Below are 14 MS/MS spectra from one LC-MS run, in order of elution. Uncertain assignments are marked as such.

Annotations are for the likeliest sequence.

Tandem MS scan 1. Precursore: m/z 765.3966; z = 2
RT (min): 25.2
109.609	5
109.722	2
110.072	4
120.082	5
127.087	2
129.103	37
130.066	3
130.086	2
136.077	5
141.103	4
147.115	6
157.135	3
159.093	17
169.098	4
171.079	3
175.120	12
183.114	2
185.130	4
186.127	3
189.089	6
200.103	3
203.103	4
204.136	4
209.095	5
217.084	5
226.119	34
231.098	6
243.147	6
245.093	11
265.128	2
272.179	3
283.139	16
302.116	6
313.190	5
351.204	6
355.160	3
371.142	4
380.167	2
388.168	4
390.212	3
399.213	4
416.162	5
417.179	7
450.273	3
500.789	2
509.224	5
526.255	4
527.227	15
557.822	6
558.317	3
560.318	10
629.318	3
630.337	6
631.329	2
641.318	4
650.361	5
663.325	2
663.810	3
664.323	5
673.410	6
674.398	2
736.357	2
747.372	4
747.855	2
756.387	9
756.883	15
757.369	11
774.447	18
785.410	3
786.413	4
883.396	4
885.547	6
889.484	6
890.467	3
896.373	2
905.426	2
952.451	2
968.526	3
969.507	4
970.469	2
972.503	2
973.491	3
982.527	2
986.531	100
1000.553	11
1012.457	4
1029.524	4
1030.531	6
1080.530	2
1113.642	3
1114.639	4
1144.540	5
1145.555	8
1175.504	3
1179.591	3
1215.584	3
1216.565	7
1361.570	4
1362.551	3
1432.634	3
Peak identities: {"120.082": "imm F", "175.120": "y1", "245.093": "b2", "302.116": "b3", "390.212": "y3", "416.162": "b4", "527.227": "b5-NH3", "557.822": "y10 2+", "560.318": "y5", "641.318": "b6", "673.410": "y6", "756.387": "prec-H2O 2+", "756.883": "prec-NH3 2+", "774.447": "y7", "889.484": "y8", "952.451": "b9-H2O", "968.526": "y9-H2O", "969.507": "y9-NH3", "970.469": "b9", "986.531": "y9", "1114.639": "y10"}
Possible peptides:
1) FD(-18.01)GNKPDTLGLNTR (85%)
2) other (15%)
Modified residues: dehydration on D2
Calculated mass: 1528.7634 Da
Backbone bonds with an ion: 10 of 13
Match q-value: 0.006

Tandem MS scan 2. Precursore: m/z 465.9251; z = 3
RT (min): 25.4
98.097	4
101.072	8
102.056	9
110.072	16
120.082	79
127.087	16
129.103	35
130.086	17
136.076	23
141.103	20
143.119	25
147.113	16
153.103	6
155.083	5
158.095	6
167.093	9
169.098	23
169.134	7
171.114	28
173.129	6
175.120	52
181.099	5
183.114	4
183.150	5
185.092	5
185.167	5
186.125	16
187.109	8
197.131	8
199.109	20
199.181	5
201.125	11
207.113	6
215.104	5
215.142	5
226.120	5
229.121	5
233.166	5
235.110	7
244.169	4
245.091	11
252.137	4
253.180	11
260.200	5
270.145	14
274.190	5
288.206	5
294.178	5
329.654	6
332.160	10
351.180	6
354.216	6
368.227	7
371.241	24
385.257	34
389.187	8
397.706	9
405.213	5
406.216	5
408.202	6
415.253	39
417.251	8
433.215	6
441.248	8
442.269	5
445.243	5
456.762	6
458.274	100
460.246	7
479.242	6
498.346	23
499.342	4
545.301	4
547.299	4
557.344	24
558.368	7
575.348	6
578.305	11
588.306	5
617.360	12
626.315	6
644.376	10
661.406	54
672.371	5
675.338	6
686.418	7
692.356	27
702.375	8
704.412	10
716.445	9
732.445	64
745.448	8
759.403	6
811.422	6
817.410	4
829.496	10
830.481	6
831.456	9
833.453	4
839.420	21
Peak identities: {"110.072": "imm H", "120.082": "imm F", "158.095": "y1-NH3", "175.120": "y1", "186.125": "y3 2+", "274.190": "y2", "351.180": "internal VH(+57.02)G", "354.216": "y3-NH3", "371.241": "y3", "408.202": "b3", "441.248": "y4-NH3", "458.274": "y4", "460.246": "prec-NH3 3+", "557.344": "y5", "578.305": "b5", "692.356": "b6", "704.412": "y6", "811.422": "a7", "839.420": "b7"}
Possible peptides:
1) NVH(+57.02)GINFVSPVR (35%)
2) (+57.02)-NVHGINFVSPVR (30%)
3) other (35%)
Positional isomers that this scan does not fully resolve.

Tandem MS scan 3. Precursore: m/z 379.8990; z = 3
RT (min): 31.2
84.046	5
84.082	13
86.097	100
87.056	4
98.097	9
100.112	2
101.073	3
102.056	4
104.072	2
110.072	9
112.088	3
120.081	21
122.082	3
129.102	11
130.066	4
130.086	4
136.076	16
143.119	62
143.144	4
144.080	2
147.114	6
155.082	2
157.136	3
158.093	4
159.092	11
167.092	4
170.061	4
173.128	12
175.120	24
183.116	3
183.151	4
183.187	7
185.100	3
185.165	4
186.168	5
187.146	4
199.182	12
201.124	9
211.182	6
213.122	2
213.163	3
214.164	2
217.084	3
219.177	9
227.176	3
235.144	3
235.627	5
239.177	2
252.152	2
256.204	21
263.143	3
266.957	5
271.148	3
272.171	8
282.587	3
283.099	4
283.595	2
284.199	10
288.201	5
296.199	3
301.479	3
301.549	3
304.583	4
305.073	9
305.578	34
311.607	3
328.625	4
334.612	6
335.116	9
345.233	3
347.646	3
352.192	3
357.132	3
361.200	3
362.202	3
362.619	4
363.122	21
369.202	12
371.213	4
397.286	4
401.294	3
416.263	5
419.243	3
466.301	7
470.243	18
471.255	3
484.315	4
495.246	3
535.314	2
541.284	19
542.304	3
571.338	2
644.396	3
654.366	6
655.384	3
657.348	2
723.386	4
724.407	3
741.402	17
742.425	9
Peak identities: {"86.097": "imm L/I", "110.072": "imm H", "112.088": "imm R-NH3", "143.119": "a1", "158.093": "y1-NH3", "173.128": "internal IS-CO", "175.120": "y1", "185.100": "y3 2+", "199.182": "internal LI-CO", "201.124": "internal IS", "227.176": "internal LI", "235.627": "y4 2+", "256.204": "a2", "271.148": "y5 2+", "284.199": "b2", "362.202": "y7-H2O 2+", "369.202": "y3", "397.286": "b3", "466.301": "b4-H2O", "470.243": "y4", "484.315": "b4", "541.284": "y5", "654.366": "y6", "723.386": "y7-H2O", "741.402": "y7"}
Possible peptides:
1) (+57.02)-ILISLATGHR (70%)
2) other (30%)

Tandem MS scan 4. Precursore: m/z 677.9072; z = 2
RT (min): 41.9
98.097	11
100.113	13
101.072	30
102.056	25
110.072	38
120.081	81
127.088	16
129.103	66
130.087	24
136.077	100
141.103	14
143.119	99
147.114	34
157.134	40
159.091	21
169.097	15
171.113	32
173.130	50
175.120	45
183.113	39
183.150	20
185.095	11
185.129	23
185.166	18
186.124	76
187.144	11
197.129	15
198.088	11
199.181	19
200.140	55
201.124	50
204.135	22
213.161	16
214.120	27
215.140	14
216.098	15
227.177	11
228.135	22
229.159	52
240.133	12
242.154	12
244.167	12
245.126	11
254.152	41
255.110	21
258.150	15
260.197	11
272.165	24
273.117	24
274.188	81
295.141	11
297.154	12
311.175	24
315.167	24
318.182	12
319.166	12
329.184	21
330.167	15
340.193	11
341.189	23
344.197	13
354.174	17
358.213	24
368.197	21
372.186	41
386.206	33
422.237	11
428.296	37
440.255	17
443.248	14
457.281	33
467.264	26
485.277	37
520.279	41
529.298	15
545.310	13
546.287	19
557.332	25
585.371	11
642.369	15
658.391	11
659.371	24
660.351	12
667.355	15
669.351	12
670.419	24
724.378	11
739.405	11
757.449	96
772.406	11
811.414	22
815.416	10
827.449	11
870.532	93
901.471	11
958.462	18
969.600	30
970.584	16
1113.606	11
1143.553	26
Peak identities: {"102.056": "imm E", "143.119": "a2", "171.113": "b2", "198.088": "internal GSA-H2O", "200.140": "a3", "216.098": "internal GSA", "228.135": "b3", "229.159": "y2", "297.154": "b4-H2O", "311.175": "internal EGK(+14.02)-H2O", "315.167": "b4", "329.184": "internal EGK(+14.02)", "330.167": "internal SLE", "358.213": "a5", "368.197": "b5-H2O", "386.206": "b5", "457.281": "a6", "467.264": "b6-H2O", "485.277": "b6", "557.332": "y5", "670.419": "y6", "757.449": "y7", "870.532": "y8", "969.600": "y9"}
Possible peptides:
1) LGGSAVISLEGK(+14.02)PL (90%)
Modified residues: methylation on K12
Calculated mass: 1353.7868 Da
Backbone bonds with an ion: 9 of 13
Species: Homo sapiens

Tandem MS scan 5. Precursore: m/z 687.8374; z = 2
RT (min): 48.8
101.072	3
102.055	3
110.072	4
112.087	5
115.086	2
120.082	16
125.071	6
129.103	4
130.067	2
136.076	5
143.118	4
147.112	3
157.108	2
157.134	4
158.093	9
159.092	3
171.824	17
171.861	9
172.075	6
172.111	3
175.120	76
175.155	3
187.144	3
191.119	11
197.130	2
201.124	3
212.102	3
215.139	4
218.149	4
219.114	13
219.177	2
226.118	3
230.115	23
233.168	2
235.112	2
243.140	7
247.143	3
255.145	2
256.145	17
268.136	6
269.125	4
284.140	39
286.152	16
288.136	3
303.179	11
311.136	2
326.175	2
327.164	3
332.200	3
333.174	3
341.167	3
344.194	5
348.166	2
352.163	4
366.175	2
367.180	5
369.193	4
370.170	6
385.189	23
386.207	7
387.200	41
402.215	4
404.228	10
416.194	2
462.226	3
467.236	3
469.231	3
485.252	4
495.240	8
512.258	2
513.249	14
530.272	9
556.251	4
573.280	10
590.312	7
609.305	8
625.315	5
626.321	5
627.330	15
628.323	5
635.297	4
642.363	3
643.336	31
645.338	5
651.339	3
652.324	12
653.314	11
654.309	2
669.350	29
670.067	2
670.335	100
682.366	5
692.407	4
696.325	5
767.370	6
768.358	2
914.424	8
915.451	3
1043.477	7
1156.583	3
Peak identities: {"102.055": "imm E", "120.082": "imm F", "129.103": "y1-H2O", "147.112": "y1", "191.119": "a2", "201.124": "y2-NH3", "218.149": "y2", "219.114": "b2", "332.200": "b3", "333.174": "y3", "462.226": "y4", "590.312": "b5-H2O", "652.324": "y11 2+", "696.325": "y6", "767.370": "y7", "914.424": "y8", "1043.477": "y9", "1156.583": "y10"}
Possible peptides:
1) AFIEFASFEDAK (90%)
Modified residues: none
Calculated mass: 1373.6503 Da
Backbone bonds with an ion: 10 of 11
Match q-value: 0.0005
Species: Homo sapiens

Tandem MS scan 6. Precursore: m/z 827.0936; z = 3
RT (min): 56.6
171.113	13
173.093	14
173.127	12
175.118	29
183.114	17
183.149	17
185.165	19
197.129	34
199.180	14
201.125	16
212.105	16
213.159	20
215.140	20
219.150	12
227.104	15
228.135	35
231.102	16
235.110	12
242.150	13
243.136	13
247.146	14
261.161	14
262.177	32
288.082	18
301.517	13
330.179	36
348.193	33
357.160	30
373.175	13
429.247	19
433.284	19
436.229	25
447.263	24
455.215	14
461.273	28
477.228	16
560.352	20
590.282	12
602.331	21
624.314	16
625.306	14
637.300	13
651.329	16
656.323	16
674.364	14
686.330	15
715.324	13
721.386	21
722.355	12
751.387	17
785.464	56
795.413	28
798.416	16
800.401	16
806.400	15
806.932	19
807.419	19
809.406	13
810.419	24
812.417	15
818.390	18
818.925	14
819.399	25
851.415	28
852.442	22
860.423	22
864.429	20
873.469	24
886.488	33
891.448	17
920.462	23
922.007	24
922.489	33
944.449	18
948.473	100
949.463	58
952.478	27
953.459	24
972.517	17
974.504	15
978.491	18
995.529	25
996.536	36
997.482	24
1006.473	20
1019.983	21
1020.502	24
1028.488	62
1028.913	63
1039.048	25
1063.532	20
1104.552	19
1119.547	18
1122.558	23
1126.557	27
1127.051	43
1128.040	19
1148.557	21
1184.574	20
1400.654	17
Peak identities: {"175.118": "y1", "228.135": "b2", "436.229": "y3", "751.387": "b13 2+", "798.416": "y13-NH3 2+", "806.932": "y13 2+", "864.429": "y14 2+", "873.469": "y7-H2O", "891.448": "y15-NH3 2+", "948.473": "y16 2+", "978.491": "y8", "1019.983": "y17-NH3 2+", "1028.488": "y17 2+", "1126.557": "y19 2+", "1127.051": "y19 2+ M+1"}
Possible peptides:
1) INPVC(+57.02)PADLVIDH(+57.02)SIQVDFNR (35%)
2) other (65%)

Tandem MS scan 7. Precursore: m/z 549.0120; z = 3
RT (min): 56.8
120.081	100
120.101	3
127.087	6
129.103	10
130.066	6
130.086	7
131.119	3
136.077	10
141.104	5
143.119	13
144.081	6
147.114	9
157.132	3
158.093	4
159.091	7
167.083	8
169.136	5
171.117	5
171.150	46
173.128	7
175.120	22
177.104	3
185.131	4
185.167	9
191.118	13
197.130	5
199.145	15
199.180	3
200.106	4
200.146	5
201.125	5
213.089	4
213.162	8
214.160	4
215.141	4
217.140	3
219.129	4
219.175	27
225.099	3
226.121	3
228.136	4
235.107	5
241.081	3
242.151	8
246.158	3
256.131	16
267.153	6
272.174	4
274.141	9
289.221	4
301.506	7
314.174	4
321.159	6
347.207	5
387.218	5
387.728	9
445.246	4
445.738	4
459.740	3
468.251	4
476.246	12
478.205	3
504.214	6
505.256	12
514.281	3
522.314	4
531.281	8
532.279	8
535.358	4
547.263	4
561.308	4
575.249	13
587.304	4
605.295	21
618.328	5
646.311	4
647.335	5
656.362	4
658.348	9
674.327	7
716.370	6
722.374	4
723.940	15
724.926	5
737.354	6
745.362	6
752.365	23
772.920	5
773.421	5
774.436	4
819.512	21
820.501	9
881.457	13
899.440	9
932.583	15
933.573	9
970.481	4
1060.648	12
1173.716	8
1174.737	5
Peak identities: {"120.081": "imm F", "129.103": "y1-H2O", "130.086": "y1-NH3", "147.114": "y1", "171.150": "a2", "199.145": "b2", "200.146": "b2 M+1", "274.141": "internal VSS", "289.221": "y2", "522.314": "y9-NH3 2+", "535.358": "y4", "723.940": "y13 2+", "819.512": "y7", "932.583": "y8", "1060.648": "y9", "1173.716": "y10"}
Possible peptides:
1) VVSSVLQLGNIVFK(+14.02)K (90%)
Modified residues: methylation on K14
Calculated mass: 1643.9974 Da
Backbone bonds with an ion: 8 of 14
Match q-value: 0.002
Species: Homo sapiens

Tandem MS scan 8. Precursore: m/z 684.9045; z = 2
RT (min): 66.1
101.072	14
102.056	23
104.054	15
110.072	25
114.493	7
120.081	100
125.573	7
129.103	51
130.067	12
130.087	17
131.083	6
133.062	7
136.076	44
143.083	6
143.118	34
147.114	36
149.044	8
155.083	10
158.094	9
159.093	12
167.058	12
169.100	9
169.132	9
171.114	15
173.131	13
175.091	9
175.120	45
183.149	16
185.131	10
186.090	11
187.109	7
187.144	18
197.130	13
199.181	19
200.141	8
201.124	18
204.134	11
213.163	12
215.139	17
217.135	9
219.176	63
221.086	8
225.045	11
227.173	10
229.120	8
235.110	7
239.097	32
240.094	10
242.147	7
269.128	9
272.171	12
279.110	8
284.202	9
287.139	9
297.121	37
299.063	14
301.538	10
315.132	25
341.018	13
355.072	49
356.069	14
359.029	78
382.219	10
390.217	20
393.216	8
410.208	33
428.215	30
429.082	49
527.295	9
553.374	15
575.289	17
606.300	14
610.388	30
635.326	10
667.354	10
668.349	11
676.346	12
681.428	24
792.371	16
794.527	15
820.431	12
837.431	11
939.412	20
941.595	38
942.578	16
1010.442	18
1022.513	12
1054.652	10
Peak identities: {"101.072": "imm Q", "120.081": "imm F", "129.103": "y1-H2O", "130.087": "y1-NH3", "147.114": "y1", "186.090": "a2", "287.139": "a3", "297.121": "b3-H2O", "315.132": "b3", "410.208": "b4-H2O", "428.215": "b4", "553.374": "y5", "575.289": "b5", "610.388": "y6", "681.428": "y7", "794.527": "y8", "941.595": "y9", "1054.652": "y10"}
Possible peptides:
1) (+27.99)-QGTIFLAGPPLVK (90%)
Modified residues: formylation on the N-terminus
Calculated mass: 1367.7813 Da
Backbone bonds with an ion: 7 of 12
Species: Homo sapiens

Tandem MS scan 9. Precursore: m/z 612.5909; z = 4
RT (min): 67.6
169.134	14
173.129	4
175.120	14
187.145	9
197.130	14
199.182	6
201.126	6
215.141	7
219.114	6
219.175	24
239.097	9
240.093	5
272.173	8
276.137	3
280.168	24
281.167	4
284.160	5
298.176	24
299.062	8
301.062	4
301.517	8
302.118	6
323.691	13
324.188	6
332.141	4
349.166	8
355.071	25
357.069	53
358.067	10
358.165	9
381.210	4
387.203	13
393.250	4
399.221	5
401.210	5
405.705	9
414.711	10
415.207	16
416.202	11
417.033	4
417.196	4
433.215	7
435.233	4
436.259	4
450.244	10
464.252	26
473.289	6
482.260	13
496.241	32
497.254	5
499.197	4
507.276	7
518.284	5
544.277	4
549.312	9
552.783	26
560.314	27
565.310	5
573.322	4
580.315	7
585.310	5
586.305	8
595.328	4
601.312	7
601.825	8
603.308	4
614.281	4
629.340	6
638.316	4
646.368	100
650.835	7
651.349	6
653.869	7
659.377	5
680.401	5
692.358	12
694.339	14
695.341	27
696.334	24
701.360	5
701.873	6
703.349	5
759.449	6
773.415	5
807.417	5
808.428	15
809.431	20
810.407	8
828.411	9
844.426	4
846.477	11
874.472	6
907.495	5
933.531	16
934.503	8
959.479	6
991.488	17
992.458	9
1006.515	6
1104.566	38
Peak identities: {"175.120": "y1", "280.168": "internal PVT-H2O", "298.176": "internal PVT", "323.691": "y5 2+", "332.141": "b2", "349.166": "b6-H2O 2+", "358.165": "b6 2+", "401.210": "b10 3+", "405.705": "b7-H2O 2+", "414.711": "b7 2+", "433.215": "y3-NH3", "450.244": "y3", "496.241": "b8 2+", "544.277": "b9-NH3 2+", "549.312": "y4", "552.783": "b9 2+", "601.312": "b10 2+", "614.281": "b5", "629.340": "y5-NH3", "646.368": "y5", "650.835": "b11 2+", "692.358": "b12-H2O 2+", "701.360": "b12 2+", "759.449": "y6", "810.407": "b7-H2O", "828.411": "b7", "846.477": "y7", "933.531": "y8", "991.488": "b8", "1104.566": "b9"}
Possible peptides:
1) HH(+57.02)GPQTLYLPVTLSSIPVFQR (30%)
2) H(+57.02)HGPQTLYLPVTLSSIPVFQR (30%)
3) (+57.02)-HHGPQTLYLPVTLSSIPVFQR (15%)
4) other (25%)
Positional isomers that this scan does not fully resolve.

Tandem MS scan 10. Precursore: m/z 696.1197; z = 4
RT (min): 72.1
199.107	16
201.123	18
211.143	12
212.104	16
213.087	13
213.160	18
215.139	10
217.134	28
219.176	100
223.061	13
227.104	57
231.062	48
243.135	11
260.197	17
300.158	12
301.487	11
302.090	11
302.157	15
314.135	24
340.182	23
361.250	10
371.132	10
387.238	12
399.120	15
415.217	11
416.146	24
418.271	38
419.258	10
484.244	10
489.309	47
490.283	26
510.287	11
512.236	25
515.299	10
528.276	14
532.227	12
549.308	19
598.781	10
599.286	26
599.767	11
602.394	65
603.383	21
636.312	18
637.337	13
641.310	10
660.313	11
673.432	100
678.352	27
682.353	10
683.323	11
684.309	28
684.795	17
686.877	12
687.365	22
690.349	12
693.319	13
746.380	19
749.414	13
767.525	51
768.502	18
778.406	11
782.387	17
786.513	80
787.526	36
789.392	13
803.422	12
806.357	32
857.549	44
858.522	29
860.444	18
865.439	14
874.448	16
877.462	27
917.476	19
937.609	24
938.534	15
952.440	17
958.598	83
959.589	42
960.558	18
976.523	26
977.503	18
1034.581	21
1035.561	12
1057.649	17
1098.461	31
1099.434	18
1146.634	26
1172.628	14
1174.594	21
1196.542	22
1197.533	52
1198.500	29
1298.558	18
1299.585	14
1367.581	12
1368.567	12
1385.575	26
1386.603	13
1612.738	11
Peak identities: {"201.123": "y4-NH3 2+", "231.062": "b2", "260.197": "y2", "314.135": "internal SPE", "361.250": "y3", "399.120": "b4-NH3", "416.146": "b4", "418.271": "y4", "489.309": "y5", "602.394": "y6", "673.432": "y7", "683.323": "internal PETHAF", "684.309": "b13-H2O 2+", "684.795": "b13-NH3 2+", "693.319": "b13 2+", "768.502": "y8-H2O", "786.513": "y8", "806.357": "b15 2+", "857.549": "y9", "958.598": "y10", "1057.649": "y11", "1098.461": "b10", "1197.533": "b11", "1298.558": "b12", "1367.581": "b13-H2O", "1368.567": "b13-NH3", "1385.575": "b13"}
Possible peptides:
1) N(+0.98)DANPETHAFVTSPEIVTALAIAGTLK (95%)
Modified residues: deamidation on N1
Calculated mass: 2780.4232 Da
Backbone bonds with an ion: 17 of 26
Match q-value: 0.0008
Species: Homo sapiens

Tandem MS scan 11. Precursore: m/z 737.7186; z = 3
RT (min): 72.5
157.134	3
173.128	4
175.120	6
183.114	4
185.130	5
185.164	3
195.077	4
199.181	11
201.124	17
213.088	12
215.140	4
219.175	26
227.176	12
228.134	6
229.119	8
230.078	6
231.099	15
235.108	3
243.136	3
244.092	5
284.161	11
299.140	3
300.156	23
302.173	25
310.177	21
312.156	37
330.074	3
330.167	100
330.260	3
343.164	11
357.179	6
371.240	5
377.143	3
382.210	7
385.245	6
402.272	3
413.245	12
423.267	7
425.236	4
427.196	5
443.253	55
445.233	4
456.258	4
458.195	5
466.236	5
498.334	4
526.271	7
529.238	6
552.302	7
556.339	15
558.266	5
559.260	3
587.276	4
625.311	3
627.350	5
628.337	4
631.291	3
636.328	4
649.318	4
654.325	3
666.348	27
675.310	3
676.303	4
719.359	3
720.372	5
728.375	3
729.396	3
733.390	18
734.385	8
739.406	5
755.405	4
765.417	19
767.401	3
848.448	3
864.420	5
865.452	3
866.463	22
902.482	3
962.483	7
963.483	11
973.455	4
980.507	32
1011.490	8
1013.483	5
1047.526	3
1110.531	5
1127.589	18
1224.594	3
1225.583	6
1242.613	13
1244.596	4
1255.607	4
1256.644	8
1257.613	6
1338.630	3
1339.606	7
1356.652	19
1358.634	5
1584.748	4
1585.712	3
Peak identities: {"157.134": "internal LA-CO", "173.128": "internal TV-CO", "183.114": "internal TV-H2O", "185.130": "internal LA", "199.181": "internal LL-CO", "201.124": "internal TV", "213.088": "b2-H2O", "215.140": "internal EI-CO", "227.176": "internal LL", "228.134": "internal IN", "229.119": "internal DI", "230.078": "internal ND", "231.099": "b2", "243.136": "internal EI", "244.092": "internal NE", "300.156": "internal LAD", "302.173": "a3", "310.177": "y2", "312.156": "b3-H2O", "330.167": "b3", "343.164": "internal DIN", "357.179": "internal NEI", "423.267": "y3", "425.236": "b4-H2O", "443.253": "b4", "552.302": "y4", "556.339": "b5", "649.318": "y5-NH3", "666.348": "y5", "765.417": "y6", "848.448": "y7-H2O", "866.463": "y7", "962.483": "y8-H2O", "963.483": "y8-NH3", "980.507": "y8", "1127.589": "y9", "1224.594": "y10-H2O", "1225.583": "y10-NH3", "1242.613": "y10", "1338.630": "y11-H2O", "1339.606": "y11-NH3", "1356.652": "y11", "1584.748": "y13"}
Possible peptides:
1) (+27.99)-TTVLLADINDFNTVNEIYK (90%)
Modified residues: formylation on the N-terminus
Calculated mass: 2210.1107 Da
Backbone bonds with an ion: 15 of 18
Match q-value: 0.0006
Species: Homo sapiens

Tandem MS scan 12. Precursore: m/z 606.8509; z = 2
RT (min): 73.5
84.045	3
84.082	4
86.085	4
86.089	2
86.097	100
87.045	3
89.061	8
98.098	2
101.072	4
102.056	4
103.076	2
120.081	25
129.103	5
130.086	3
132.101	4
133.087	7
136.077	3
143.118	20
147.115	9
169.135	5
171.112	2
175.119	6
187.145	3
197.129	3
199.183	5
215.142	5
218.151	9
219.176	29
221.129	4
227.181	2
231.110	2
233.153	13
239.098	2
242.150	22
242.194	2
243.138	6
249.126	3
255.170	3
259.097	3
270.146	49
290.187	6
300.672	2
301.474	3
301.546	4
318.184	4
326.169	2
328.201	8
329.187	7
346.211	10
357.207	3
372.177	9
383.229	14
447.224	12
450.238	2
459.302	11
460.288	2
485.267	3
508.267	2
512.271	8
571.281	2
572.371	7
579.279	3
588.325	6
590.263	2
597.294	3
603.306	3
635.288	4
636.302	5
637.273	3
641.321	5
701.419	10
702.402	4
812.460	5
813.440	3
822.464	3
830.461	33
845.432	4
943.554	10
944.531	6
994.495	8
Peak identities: {"84.045": "imm E-H2O", "84.082": "imm K-NH3", "86.097": "imm L/I", "101.072": "imm Q", "102.056": "imm E", "129.103": "y1-H2O", "130.086": "y1-NH3", "147.115": "y1", "218.151": "y2", "242.150": "a3", "270.146": "b3", "328.201": "y3-H2O", "329.187": "y3-NH3", "346.211": "y3", "372.177": "internal IEE", "383.229": "b4", "512.271": "b5", "572.371": "y5", "641.321": "b6", "701.419": "y6", "812.460": "y7-H2O", "813.440": "y7-NH3", "830.461": "y7", "943.554": "y8"}
Possible peptides:
1) (+27.99)-GALIEELLQAK (85%)
2) other (15%)
Modified residues: formylation on the N-terminus
Calculated mass: 1211.6762 Da
Backbone bonds with an ion: 7 of 10
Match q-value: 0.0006
Species: Homo sapiens

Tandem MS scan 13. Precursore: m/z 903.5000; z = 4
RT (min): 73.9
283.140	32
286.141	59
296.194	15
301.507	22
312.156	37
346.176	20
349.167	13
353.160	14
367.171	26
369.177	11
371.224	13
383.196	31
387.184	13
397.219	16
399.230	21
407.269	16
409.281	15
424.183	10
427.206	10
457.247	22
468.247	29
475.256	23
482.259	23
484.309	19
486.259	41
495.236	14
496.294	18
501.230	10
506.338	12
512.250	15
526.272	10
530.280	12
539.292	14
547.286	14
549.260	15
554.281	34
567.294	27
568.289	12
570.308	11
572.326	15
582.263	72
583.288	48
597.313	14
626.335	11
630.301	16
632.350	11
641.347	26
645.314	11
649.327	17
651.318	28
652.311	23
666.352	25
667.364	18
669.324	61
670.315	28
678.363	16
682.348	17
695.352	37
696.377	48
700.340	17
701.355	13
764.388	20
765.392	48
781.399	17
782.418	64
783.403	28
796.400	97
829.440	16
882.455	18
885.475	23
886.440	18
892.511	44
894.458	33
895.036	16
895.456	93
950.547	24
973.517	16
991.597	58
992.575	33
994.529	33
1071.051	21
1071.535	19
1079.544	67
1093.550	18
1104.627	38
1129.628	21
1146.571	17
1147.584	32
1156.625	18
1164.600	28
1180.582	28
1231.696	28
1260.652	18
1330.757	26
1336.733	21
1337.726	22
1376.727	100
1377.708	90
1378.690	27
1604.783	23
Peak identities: {"283.140": "internal PAN", "286.141": "b3", "312.156": "internal PVD", "353.160": "internal SQH", "367.171": "y3", "383.196": "internal PVDA", "399.230": "b4", "407.269": "internal PIPV", "409.281": "internal IPVV", "468.247": "b5-H2O", "486.259": "b5", "495.236": "y4", "506.338": "internal PIPVV", "582.263": "y5", "695.352": "y6", "796.400": "y7", "892.511": "b9", "895.456": "y8", "991.597": "b10", "994.529": "y9", "1071.051": "y21-NH3 2+", "1079.544": "y21 2+", "1180.582": "y11", "1336.733": "b13-H2O", "1337.726": "b13-H2O M+1", "1376.727": "y13"}
Possible peptides:
1) VADLSPIPVVLYSVPANTGLDLPVDAVVTLSQHPN (90%)
Modified residues: none
Calculated mass: 3609.9294 Da
Backbone bonds with an ion: 15 of 34
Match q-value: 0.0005
Species: Homo sapiens

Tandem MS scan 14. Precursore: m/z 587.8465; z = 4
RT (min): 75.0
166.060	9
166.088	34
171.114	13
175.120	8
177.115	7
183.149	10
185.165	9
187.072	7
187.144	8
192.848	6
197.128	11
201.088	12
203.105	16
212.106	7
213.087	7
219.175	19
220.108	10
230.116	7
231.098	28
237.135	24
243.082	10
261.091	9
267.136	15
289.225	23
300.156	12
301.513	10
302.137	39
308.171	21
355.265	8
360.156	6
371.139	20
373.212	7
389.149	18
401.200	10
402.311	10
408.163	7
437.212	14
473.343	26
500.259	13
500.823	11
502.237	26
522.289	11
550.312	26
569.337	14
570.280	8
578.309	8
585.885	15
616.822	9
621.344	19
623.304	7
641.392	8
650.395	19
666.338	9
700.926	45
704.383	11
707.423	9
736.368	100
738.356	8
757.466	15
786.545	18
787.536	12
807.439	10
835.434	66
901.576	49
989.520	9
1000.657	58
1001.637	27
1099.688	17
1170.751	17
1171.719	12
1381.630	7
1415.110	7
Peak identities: {"171.114": "internal AV", "187.072": "internal AD", "201.088": "internal AE", "203.105": "internal TE-CO", "213.087": "internal TE-H2O", "231.098": "internal TE", "237.135": "b2", "289.225": "y2", "300.156": "internal LAD", "302.137": "internal TEA", "308.171": "b3", "402.311": "y3", "437.212": "b4", "473.343": "y4", "500.823": "y9 2+", "585.885": "y11 2+", "621.344": "b6", "641.392": "y12-H2O 2+", "650.395": "y12 2+", "700.926": "y13 2+", "736.368": "b7", "757.466": "y14 2+", "786.545": "y7", "807.439": "a8", "835.434": "b8", "901.576": "y8", "1000.657": "y9", "1099.688": "y10", "1170.751": "y11"}
Possible peptides:
1) VHAELADVLTEAVVDSILAIK(+14.02)K (80%)
2) VHAELADVLTEAVVDSILAIKK(+14.02) (10%)
Positional isomers that this scan does not fully resolve.
Species: Homo sapiens

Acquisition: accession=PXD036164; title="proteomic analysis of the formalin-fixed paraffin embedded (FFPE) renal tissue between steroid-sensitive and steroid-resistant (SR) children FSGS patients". Species: Homo sapiens. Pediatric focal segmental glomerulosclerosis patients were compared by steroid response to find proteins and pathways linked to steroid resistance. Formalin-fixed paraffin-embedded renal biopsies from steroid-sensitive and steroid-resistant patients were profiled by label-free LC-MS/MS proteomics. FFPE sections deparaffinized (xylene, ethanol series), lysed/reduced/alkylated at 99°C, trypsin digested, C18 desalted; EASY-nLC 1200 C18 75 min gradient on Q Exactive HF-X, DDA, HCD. The sample: material: kidney biopsy, formalin-fixed paraffin-embedded; clinical group: focal segmental glomerulosclerosis (children). Enzyme: trypsin. Fragmentation method: HCD.